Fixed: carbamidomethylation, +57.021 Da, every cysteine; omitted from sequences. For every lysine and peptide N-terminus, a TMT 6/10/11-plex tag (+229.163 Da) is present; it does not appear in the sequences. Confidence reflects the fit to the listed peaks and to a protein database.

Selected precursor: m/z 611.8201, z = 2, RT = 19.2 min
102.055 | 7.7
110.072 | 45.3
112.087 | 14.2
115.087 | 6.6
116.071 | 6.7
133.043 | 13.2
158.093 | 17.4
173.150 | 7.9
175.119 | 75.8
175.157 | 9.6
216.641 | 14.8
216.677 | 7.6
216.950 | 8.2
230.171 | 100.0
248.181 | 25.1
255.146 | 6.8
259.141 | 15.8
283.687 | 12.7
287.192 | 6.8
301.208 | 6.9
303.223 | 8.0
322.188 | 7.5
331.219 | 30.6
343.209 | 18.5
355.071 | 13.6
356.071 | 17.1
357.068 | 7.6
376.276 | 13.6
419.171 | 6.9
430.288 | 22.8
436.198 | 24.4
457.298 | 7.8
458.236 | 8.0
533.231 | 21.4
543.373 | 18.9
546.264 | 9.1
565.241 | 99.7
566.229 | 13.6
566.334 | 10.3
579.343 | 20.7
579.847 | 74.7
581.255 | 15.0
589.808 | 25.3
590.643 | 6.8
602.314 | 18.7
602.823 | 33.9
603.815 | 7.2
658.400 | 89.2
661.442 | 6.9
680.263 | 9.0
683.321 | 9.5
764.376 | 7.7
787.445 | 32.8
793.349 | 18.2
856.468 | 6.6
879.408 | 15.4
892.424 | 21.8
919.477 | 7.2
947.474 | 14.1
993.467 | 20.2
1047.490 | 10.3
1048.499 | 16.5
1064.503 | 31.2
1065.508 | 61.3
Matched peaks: 175.119 -> y1 +R, 436.198 -> y3 +CT, 565.241 -> y4 +E, 680.263 -> y5 +D, 793.349 -> y6 +I, 892.424 -> y7 +V, 331.219 -> b1 +T, 430.288 -> b2 +V, 543.373 -> b3 +I, 658.400 -> b4 +D, 787.445 -> b5 +E, 947.474 -> b6 +C, 158.093 -> y1-NH3, 259.141 -> y2-NH3, 419.171 -> y3-NH3, 303.223 -> a1, 919.477 -> a6, 102.055 -> imm E, 112.087 -> imm R-NH3, 133.043 -> imm C(cam), 230.171 -> intact tag
Candidates:
* TVIDECTR (confident, 99%)
Modified residues: only the fixed ones; Molecular formula: C47[13C]4H88N13[15N]O18S; Monoisotopic mass: 1221.6226 Da; Error: +2.5 ppm; Explained intensity: 48%; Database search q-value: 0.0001; From protein: Zinc finger and BTB domain containing 20 (Zbtb20, D4A1U1); Residues: 203-210; Species: Rattus norvegicus; Measured neutral mass: 1221.626 Da

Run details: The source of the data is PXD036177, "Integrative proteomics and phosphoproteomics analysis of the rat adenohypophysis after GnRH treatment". The sample originates from Rattus norvegicus. Sample details: material: adenohypophysis; multiplexed conditions: negative control and GnRH (gonadorelin) treated. Digestion enzyme: trypsin. Spectra were recorded on Q Exactive HF using HCD fragmentation.